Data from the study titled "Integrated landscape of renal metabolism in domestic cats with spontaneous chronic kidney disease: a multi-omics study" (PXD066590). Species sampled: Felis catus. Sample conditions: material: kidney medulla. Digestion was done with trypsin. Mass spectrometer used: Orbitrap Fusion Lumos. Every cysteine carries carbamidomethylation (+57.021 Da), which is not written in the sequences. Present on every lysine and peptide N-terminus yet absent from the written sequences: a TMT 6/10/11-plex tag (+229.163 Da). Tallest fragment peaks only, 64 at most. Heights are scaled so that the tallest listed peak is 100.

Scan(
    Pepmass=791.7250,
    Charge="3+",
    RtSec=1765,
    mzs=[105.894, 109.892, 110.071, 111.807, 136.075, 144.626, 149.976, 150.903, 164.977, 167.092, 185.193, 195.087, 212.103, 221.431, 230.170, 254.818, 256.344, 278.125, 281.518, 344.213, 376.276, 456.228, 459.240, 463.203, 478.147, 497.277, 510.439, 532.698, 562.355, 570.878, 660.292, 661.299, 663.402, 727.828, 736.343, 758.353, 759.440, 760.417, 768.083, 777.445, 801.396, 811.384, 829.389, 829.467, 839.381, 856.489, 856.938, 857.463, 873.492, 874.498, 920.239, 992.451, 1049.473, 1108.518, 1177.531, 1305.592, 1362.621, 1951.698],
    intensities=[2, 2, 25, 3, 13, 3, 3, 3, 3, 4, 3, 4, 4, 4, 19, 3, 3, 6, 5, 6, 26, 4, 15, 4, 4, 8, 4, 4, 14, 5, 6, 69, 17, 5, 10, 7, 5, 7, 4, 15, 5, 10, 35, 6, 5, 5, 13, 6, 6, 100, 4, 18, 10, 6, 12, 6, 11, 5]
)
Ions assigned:
| m/z | ion |
|---|---|
| 874.498 | y5 |
| 661.299 | b4 |
| 829.389 | b6 |
| 376.276 | y1 |
| 110.071 | H immonium |
| 230.170 | intact tag |
| 992.451 | b7 |
| 663.402 | y3 |
| 777.445 | y4 |
| 459.240 | b2 |
| 562.355 | y2 |
| 136.075 | Y immonium |
| 856.938 | y13^2 |
| 1177.531 | b9 |
| 1362.621 | b11 |
| 811.384 | b6-H2O |
| 1049.473 | b8 |
| 497.277 | y6-H2O^2 |
| 760.417 | y4-NH3 |
| 758.353 | b5 |
| 857.463 | y5-NH3 |
| 1305.592 | b10 |
| 344.213 | b1 |
| 856.489 | y5-H2O |
| 801.396 | a6 |
| 759.440 | y4-H2O |
| 167.092 | int(GH-CO) |
| 195.087 | int(GH) |
| 212.103 | int(PN) |
Peptide: NDSDPAYGQQGHPNTWK
How sure: 0.99
Theoretical neutral mass: 2372.1551 Da; From protein: LIM zinc-binding domain-containing protein (LPP, A0ABI8AAJ6); Residues: 336-352; Organism: Felis catus